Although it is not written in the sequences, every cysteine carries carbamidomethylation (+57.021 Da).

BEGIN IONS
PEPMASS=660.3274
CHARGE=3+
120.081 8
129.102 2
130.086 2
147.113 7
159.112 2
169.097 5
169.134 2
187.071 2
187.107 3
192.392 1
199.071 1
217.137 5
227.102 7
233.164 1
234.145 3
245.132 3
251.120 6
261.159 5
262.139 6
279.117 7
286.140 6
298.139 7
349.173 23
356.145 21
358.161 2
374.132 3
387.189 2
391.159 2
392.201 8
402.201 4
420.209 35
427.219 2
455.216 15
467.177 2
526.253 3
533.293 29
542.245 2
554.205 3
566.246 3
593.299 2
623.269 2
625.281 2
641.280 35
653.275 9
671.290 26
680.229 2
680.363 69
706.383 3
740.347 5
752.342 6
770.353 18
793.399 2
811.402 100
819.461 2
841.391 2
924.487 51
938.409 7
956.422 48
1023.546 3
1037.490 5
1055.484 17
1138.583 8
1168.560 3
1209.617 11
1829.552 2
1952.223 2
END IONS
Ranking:
1. VSEPEEVADVIMFLASDK (very strong)
Mods: none; Theoretical neutral mass: 1977.9605 Da; Precursor error: -0.1 ppm; Intensity explained: 94%; Bonds covered: 14 of 17; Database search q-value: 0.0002; Protein match: Uncharacterized protein LOC113502778 (LOC113502778, A0A7E5WHN7); Taxon: Trichoplusia ni; Order taken from the database: V1-S2, E3-E5
Assigned peaks:
| m/z | ion |
|---|---|
| 147.113 | y1 |
| 262.139 | y2 |
| 349.173 | y3 |
| 420.209 | y4 |
| 533.293 | y5 |
| 680.363 | y6 |
| 811.402 | y7 |
| 924.487 | y8 |
| 1023.546 | y9 |
| 1138.583 | y10 |
| 1209.617 | y11 |
| 187.107 | b2 |
| 542.245 | b5 |
| 671.290 | b6 |
| 770.353 | b7 |
| 841.391 | b8 |
| 956.422 | b9 |
| 1055.484 | b10 |
| 1168.560 | b11 |
| 129.102 | y1-H2O |
| 130.086 | y1-NH3 |
| 402.201 | y4-H2O |
| 793.399 | y7-H2O |
| 169.097 | b2-H2O |
| 298.139 | b3-H2O |
| 653.275 | b6-H2O |
| 752.342 | b7-H2O |
| 938.409 | b9-H2O |
| 1037.490 | b10-H2O |
| 159.112 | a2 |
| 187.071 | internal AD |
| 217.137 | internal IM-CO |
| 227.102 | internal EP |
| 233.164 | internal FL-CO |
| 245.132 | internal IM |
| 251.120 | internal MF-CO |
| 261.159 | internal FL |
| 279.117 | internal MF |
| 286.140 | internal VAD |
| 356.145 | internal EPE |
| 358.161 | internal EEV |
| 387.189 | internal LASD |
| 392.201 | internal IMF |
| 455.216 | internal PEEV |
| 526.253 | internal PEEVA |
| 641.280 | internal PEEVAD |
| 120.081 | imm. F |

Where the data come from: The study covers Spodoptera frugiperda and Trichoplusia ni. The sample: strain: High Five; material: cells; extract: tryptic peptides, high pH reversed-phase prefractionated; method: MaxQuant Andromeda peak list, HCD FTMS. The peptides result from digestion with trypsin. Processing: isotope clusters collapsed and converted to charge 1; other peaks left as measured.